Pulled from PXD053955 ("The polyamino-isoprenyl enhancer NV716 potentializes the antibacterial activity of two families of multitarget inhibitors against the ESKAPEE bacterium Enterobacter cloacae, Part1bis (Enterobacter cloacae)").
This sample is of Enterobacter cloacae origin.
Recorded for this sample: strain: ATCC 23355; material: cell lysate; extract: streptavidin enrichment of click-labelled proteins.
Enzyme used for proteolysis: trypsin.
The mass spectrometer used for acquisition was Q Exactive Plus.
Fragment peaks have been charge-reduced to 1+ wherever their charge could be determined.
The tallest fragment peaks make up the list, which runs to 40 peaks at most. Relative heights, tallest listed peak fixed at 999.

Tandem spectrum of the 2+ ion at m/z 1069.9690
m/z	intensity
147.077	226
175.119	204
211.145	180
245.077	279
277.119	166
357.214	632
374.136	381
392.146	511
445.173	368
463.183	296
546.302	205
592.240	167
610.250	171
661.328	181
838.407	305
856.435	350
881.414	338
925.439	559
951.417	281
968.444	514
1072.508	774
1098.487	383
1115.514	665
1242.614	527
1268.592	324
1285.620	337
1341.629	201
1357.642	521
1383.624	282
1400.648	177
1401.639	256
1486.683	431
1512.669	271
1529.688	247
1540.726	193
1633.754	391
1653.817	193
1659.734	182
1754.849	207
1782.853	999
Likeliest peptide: EDFAFEDGLFSGYDAEK(carb)R
Posterior probability: 90%
Molecular formula: C95H131N23O34 | Calculated mass: 2137.9229 Da | Share of listed intensity explained: 50% | Backbone bonds with an ion: 12 of 17 | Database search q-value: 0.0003 | Source protein: Formate dehydrogenase-N subunit alpha (fdnG, A0A7H8UGN5) | Neutral mass: 2137.923 Da | Residues the ladder does not order: E1-D2, G8-L9, G12-Y13, A15-K17
Interpreted peaks: y1 at 175.119 | b2 at 245.077 | FE internal at 277.119 | b3-H2O at 374.136 | b3 at 392.146 | b4-H2O at 445.173 | b4 at 463.183 | y4 at 546.302 | b5-H2O at 592.240 | b5 at 610.250 | y5 at 661.328 | y7 at 881.414 | y8-NH3 at 951.417 | y8 at 968.444 | y9-NH3 at 1098.487 | y9 at 1115.514 | y11-NH3 at 1268.592 | y11 at 1285.620 | y12-NH3 at 1383.624 | y12 at 1400.648 | y13-NH3 at 1512.669 | y13 at 1529.688 | y14-NH3 at 1659.734